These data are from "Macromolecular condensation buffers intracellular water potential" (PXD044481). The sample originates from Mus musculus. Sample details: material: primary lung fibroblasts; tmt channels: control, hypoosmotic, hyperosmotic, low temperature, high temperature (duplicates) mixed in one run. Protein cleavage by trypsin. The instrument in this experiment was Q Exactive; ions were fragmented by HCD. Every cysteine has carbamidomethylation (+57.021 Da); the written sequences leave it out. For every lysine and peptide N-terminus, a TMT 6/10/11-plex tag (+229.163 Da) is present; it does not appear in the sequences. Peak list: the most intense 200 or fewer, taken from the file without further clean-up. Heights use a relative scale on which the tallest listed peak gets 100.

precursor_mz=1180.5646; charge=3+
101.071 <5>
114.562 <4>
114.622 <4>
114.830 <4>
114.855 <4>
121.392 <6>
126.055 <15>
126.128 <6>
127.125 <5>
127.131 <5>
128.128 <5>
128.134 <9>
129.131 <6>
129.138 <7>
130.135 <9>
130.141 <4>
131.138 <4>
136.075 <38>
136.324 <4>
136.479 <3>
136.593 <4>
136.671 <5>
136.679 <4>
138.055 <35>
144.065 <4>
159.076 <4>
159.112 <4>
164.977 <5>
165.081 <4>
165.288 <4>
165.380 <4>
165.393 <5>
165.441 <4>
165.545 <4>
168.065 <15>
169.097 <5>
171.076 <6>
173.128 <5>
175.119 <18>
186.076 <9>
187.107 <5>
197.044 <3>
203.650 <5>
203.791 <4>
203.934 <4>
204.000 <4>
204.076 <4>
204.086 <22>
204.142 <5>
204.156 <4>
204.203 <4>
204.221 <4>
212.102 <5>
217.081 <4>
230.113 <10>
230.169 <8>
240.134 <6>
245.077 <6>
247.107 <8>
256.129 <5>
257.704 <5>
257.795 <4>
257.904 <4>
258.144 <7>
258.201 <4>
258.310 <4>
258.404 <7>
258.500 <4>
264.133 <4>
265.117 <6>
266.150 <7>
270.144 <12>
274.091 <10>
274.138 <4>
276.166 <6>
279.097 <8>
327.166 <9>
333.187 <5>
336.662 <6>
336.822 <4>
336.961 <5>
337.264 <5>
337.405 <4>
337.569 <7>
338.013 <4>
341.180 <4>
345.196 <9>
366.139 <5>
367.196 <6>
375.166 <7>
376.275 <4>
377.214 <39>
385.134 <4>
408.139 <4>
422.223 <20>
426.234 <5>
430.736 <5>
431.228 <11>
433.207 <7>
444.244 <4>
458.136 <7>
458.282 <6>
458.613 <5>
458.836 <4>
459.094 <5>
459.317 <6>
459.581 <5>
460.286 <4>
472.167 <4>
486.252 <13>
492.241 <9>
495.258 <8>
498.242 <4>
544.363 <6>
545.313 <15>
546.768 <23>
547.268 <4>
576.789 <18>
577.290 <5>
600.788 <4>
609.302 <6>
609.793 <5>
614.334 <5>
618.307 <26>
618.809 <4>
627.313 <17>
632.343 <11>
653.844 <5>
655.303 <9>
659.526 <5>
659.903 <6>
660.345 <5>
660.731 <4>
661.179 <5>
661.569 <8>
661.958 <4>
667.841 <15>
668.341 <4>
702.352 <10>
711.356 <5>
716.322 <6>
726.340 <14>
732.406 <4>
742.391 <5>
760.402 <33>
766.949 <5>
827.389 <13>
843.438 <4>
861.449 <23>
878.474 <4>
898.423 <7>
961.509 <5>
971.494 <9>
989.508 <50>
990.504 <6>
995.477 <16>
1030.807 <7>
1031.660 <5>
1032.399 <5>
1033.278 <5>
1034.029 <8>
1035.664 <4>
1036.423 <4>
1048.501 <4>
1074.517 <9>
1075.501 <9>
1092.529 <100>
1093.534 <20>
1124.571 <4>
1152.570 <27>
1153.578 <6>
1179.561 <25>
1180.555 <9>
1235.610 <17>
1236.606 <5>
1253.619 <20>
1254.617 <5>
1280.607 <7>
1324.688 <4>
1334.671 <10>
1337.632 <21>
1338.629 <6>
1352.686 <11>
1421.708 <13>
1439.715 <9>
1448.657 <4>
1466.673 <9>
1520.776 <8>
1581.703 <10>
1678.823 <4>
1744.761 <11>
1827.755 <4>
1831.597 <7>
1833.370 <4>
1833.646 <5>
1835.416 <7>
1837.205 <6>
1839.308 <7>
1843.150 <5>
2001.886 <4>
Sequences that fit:
#1 DLSSQTQYTVSVSAVYDEGTSPPATAYDTTR (prob. 99%)
Chemical formula: C149[13C]4H236N37[15N]O58; Monoisotopic mass: 3538.6790 Da; Mass error: -2.0 ppm; Matched intensity: 55%; Bonds covered: 27 of 30; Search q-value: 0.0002; Residues whose order the peaks leave open: S13-V15, T20-S21
Fragment annotation: 175.12 y1; 276.17 y2; 377.21 y3; 492.24 y4; 655.30 y5; 726.34 y6; 827.39 y7; 898.42 y8; 995.48 y9; 498.24 y9^2; 1092.53 y10; 546.77 y10^2; 1280.61 y12; 1337.63 y13; 1466.67 y14; 1581.70 y15; 1744.76 y16; 2001.89 y19; 345.20 b1; 458.28 b2; 545.31 b3; 632.34 b4; 760.40 b5; 861.45 b6; 989.51 b7; 1152.57 b8; 1253.62 b9; 1352.69 b10; 1439.72 b11; 1074.52 y10-H2O; 1075.50 y10-NH3; 1448.66 y14-H2O; 614.33 b4-H2O; 742.39 b5-H2O; 843.44 b6-H2O; 971.49 b7-H2O; 1235.61 b9-H2O; 1334.67 b10-H2O; 1421.71 b11-H2O; 1520.78 b12-H2O; 732.41 a5; 961.51 a7; 1124.57 a8; 1324.69 a10; 159.08 internal SA; 159.11 internal VS-CO; 169.10 internal PA; 187.11 internal VS; 212.10 internal QT-H2O; 217.08 internal DT; 230.11 internal QT; 240.13 internal VSA-H2O; 245.08 internal DE; 247.11 internal YT-H2O; 256.13 internal SVS-H2O; 258.14 internal VSA; 265.12 internal YT; 266.15 internal PPA; 270.14 internal PAT; 274.14 internal SVS; 279.10 internal YD; 341.18 internal PATA; 367.20 internal PPAT; 408.14 internal YDE; 101.07 imm(Q); 136.08 imm(Y); 230.17 tag ion; 126.13 reporter; 127.13 reporter; 127.13 reporter; 128.13 reporter; 128.13 reporter; 129.13 reporter; 129.14 reporter; 130.14 reporter; 130.14 reporter; 131.14 reporter; 547.27 y10^2 M+1; 990.50 b7 M+1; 1093.53 y10 M+1; 1153.58 b8 M+1; 1236.61 b9-H2O M+1; 1254.62 b9 M+1; 1338.63 y13 M+1